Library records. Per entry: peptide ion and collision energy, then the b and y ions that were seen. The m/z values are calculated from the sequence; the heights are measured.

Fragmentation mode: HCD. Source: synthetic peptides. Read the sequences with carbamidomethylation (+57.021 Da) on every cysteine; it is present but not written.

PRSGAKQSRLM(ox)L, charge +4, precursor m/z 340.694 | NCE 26
127.584 ... 5 "b2++"; 132.102 ... 19 "y1"; 171.100 ... 2 "b3++"; 199.611 ... 4 "b4++"; 235.130 ... 6 "b5++";
254.161 ... 13 "b2"; 279.137 ... 4 "y2"; 299.177 ... 25 "b6++"; 318.181 ... 6 "y5++"; 323.518 ... 100 "b9+++";
340.527 ... 3 "y9+++"; 341.193 ... 8 "b3"; 361.212 ... 69 "b10+++"; 363.206 ... 9 "b7++"; 398.215 ... 11 "b4";
410.224 ... 67 "b11+++"; 469.252 ... 42 "b5"; 484.773 ... 30 "b9++"; 541.315 ... 19 "b10++"; 597.347 ... 20 "b6";
635.354 ... 7 "y5"

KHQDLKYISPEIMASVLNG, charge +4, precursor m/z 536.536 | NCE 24
190.082 ... 28 "y2"; 303.166 ... 6 "y3"; 404.224 ... 11 "b10+++"; 447.238 ... 17 "b11+++"; 484.933 ... 13 "b12+++";
509.247 ... 4 "b4"; 528.613 ... 14 "b13+++"; 557.306 ... 18 "b9++"; 560.304 ... 10 "y6"; 581.303 ... 12 "b15+++";
605.833 ... 5 "b10++"; 622.331 ... 5 "b5"; 670.354 ... 100 "b11++"; 691.344 ... 12 "y7"; 726.896 ... 75 "b12++";
792.416 ... 22 "b13++"; 827.935 ... 13 "b14++"; 871.451 ... 24 "b15++"; 920.985 ... 19 "b16++"

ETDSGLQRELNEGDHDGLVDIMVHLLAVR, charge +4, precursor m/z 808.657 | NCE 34
175.119 ... 29 "y1"; 231.098 ... 8 "b2"; 274.187 ... 6 "y2"; 345.224 ... 27 "y3"; 354.729 ... 78 "y6++";
404.264 ... 21 "y7++"; 458.309 ... 75 "y4"; 469.784 ... 15 "y8++"; 526.326 ... 39 "y9++"; 563.315 ... 15 "y15+++";
571.393 ... 91 "y5"; 583.839 ... 4 "y10++"; 601.658 ... 4 "y16+++"; 620.665 ... 10 "y17+++"; 633.374 ... 5 "y11++";
663.679 ... 3 "y18+++"; 708.452 ... 100 "y6"; 718.426 ... 10 "y13++"; 727.661 ... 4 "b20+++"; 775.940 ... 15 "y14++";
782.402 ... 4 "y21+++"; 807.520 ... 47 "y7"; 841.374 ... 7 "b15++"; 844.469 ... 7 "y15++"; 887.745 ... 9 "b24+++";
898.888 ... 18 "b16++"; 925.440 ... 5 "b25+++"; 927.398 ... 6 "b17++"; 930.493 ... 9 "y17++"; 938.560 ... 24 "y8";
963.135 ... 8 "b26+++"; 983.940 ... 13 "b18++"; 1001.177 ... 10 "y27+++"; 1033.475 ... 10 "b19++"; 1051.645 ... 7 "y9";
1090.988 ... 70 "b20++"; 1129.548 ... 7 "b10"; 1147.530 ... 37 "b21++"; 1166.671 ... 10 "y10"; 1213.050 ... 15 "b22++";
1262.585 ... 14 "b23++"; 1265.740 ... 5 "y11"; 1435.845 ... 4 "y13"; 1544.682 ... 9 "b14"

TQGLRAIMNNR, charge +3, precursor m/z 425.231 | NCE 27
175.119 ... 11 "y1"; 230.114 ... 7 "b2"; 267.626 ... 1 "y4++"; 287.135 ... 1 "b3"; 289.162 ... 1 "y2";
403.205 ... 5 "y3"; 437.737 ... 2 "y7++"; 494.279 ... 3 "y8++"; 522.790 ... 100 "y9++"; 534.245 ... 8 "y4";
586.819 ... 21 "y10++"; 647.329 ... 1 "y5"; 718.366 ... 2 "y6"

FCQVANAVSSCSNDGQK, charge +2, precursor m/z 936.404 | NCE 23
147.113 ... 3 "y1"; 308.106 ... 11 "b2"; 332.193 ... 4 "y3"; 436.165 ... 25 "b3"; 535.233 ... 24 "b4";
606.270 ... 19 "b5"; 648.295 ... 10 "y6"; 720.313 ... 11 "b6"; 782.855 ... 13 "y15++"; 791.350 ... 24 "b7";
808.325 ... 12 "y7"; 890.419 ... 34 "b8"; 895.357 ... 23 "y8"; 977.451 ... 5 "b9"; 982.389 ... 100 "y9";
1081.458 ... 41 "y10"; 1152.495 ... 24 "y11"; 1266.538 ... 43 "y12"; 1337.575 ... 51 "y13"; 1436.643 ... 18 "y14";
1564.702 ... 9 "y15"

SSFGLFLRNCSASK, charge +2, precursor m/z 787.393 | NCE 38
147.113 ... 65 "y1"; 175.071 ... 29 "b2"; 234.145 ... 100 "y2"; 305.182 ... 23 "y3"; 322.140 ... 11 "b3";
379.161 ... 48 "b4"; 392.214 ... 19 "y4"; 492.245 ... 11 "b5"; 541.774 ... 10 "y9++"; 552.245 ... 9 "y5";
591.790 ... 4 "b10++"; 598.316 ... 8 "y10++"; 626.827 ... 14 "y11++"; 639.314 ... 6 "b6"; 666.288 ... 16 "y6";
700.361 ... 16 "y12++"; 743.877 ... 7 "y13++"; 822.389 ... 30 "y7"; 908.499 ... 14 "b8"; 935.473 ... 46 "y8";
1022.542 ... 10 "b9"; 1082.541 ... 91 "y9"; 1182.572 ... 6 "b10"; 1195.625 ... 23 "y10"; 1252.647 ... 74 "y11";
1269.604 ... 12 "b11"; 1340.642 ... 15 "b12"; 1399.715 ... 36 "y12"; 1427.674 ... 8 "b13"

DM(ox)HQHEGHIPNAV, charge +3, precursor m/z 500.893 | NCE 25
118.086 ... 40 "y1"; 189.123 ... 24 "y2"; 263.070 ... 3 "b2"; 303.166 ... 1 "y3"; 333.127 ... 3 "b5++";
397.648 ... 3 "b6++"; 400.129 ... 2 "b3"; 400.219 ... 16 "y4"; 494.688 ... 46 "b8++"; 513.303 ... 2 "y5";
528.187 ... 1 "b4"; 551.230 ... 51 "b9++"; 599.757 ... 5 "b10++"; 619.805 ... 6 "y11++"; 656.778 ... 100 "b11++";
665.246 ... 1 "b5"; 692.297 ... 98 "b12++"; 707.383 ... 1 "y7"; 794.289 ... 1 "b6"; 836.426 ... 1 "y8";
851.310 ... 1 "b7"; 988.369 ... 3 "b8"; 1101.453 ... 11 "b9"

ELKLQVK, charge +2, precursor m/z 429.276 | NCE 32
147.113 ... 100 "y1"; 243.134 ... 6 "b2"; 246.181 ... 65 "y2"; 308.213 ... 27 "y5++"; 356.224 ... 25 "b6++";
364.755 ... 21 "y6++"; 371.229 ... 5 "b3"; 374.240 ... 35 "y3"; 484.313 ... 13 "b4"; 487.324 ... 83 "y4";
612.372 ... 13 "b5"; 615.419 ... 75 "y5"; 711.440 ... 8 "b6"; 728.503 ... 7 "y6"

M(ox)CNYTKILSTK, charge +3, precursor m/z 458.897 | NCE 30
147.113 ... 67 "y1"; 248.160 ... 30 "y2"; 281.184 ... 3 "y5++"; 308.073 ... 12 "b2"; 335.193 ... 83 "y3";
345.231 ... 13 "y6++"; 395.755 ... 12 "y7++"; 422.116 ... 11 "b3"; 448.277 ... 100 "y4"; 477.287 ... 23 "y8++";
534.308 ... 36 "y9++"; 561.361 ... 77 "y5"; 585.180 ... 13 "b4"; 614.324 ... 37 "y10++"; 686.227 ... 3 "b5";
689.456 ... 23 "y6"; 790.503 ... 21 "y7"; 953.567 ... 8 "y8"

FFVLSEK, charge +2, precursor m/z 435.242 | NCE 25
147.113 ... 3 "y1"; 276.155 ... 2 "y2"; 288.174 ... 1 "y5++"; 295.144 ... 39 "b2"; 361.708 ... 2 "y6++";
363.187 ... 14 "y3"; 394.213 ... 6 "b3"; 476.271 ... 27 "y4"; 507.297 ... 1 "b4"; 575.340 ... 100 "y5";
594.329 ... 1 "b5"; 722.408 ... 27 "y6"